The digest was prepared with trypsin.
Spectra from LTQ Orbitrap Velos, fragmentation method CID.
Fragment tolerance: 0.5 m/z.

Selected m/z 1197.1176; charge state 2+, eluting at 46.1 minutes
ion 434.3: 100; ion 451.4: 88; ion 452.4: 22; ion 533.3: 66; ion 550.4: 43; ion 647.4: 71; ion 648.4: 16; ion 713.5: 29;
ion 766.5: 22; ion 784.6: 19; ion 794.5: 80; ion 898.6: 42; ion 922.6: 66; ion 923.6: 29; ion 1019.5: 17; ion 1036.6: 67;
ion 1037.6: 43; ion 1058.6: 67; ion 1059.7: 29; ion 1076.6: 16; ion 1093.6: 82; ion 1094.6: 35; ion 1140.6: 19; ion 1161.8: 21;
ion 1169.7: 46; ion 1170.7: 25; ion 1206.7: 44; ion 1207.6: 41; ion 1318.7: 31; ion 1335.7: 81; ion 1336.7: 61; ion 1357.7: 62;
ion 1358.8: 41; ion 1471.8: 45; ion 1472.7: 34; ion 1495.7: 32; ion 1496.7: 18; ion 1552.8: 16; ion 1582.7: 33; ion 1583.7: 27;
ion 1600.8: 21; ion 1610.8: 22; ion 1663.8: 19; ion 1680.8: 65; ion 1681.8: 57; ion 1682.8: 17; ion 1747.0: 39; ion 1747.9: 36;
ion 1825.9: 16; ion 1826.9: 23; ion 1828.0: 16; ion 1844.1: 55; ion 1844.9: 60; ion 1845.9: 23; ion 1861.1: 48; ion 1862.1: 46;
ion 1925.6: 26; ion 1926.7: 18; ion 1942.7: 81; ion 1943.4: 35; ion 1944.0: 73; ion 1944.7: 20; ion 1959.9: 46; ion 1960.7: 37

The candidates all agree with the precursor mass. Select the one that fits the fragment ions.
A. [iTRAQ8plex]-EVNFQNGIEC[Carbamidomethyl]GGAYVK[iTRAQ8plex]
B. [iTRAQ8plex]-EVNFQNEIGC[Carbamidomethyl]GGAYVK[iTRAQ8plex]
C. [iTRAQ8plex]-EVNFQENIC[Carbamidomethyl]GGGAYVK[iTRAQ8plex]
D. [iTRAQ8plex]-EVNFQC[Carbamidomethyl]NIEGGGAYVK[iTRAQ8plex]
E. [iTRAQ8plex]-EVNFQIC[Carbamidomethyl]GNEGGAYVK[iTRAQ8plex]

A
Looking at matched b and y ions, we get 25 for A, 23 for B, 19 for C, 19 for D and 20 for E.

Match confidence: 0.99
Matched peaks: {"434.3": "b1", "451.4": "y1", "452.4": "y1 13C", "533.3": "b2", "550.4": "y2", "647.4": "b3", "648.4": "b3 13C", "713.5": "y3", "766.5": "a4 or y4-H2O", "784.6": "y4", "794.5": "b4", "898.6": "y6", "922.6": "b5", "923.6": "b5 13C", "1019.5": "b6-NH3", "1036.6": "b6", "1037.6": "b6 13C", "1058.6": "y7", "1059.7": "y7 13C", "1076.6": "b7-NH3", "1093.6": "b7", "1094.6": "b7 13C", "1206.7": "b8", "1207.6": "b8 13C", "1318.7": "b9-NH3", "1335.7": "b9", "1336.7": "b9 13C", "1357.7": "y10", "1358.8": "y10 13C", "1471.8": "y11", "1472.7": "y11 13C", "1495.7": "b10", "1496.7": "b10 13C", "1552.8": "b11", "1663.8": "b13-NH3", "1680.8": "b13", "1681.8": "b13 13C", "1747.0": "y13", "1747.9": "y13 13C", "1825.9": "b14-H2O", "1826.9": "b14-NH3", "1828.0": "b14-NH3 13C", "1861.1": "y14", "1862.1": "y14 13C", "1959.9": "y15", "1960.7": "y15 13C"}